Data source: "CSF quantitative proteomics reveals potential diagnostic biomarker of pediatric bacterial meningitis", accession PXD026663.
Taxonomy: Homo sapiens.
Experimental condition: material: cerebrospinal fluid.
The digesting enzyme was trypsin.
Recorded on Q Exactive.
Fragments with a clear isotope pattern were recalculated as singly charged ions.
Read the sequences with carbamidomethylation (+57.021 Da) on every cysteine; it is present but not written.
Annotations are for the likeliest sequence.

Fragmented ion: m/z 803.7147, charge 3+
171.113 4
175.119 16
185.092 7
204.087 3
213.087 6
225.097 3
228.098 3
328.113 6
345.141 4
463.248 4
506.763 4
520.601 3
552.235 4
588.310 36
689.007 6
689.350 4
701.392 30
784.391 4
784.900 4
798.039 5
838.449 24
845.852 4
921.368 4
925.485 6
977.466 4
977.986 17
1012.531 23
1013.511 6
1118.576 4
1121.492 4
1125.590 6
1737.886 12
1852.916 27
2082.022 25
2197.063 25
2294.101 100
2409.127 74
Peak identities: none
Suggested sequence: unidentified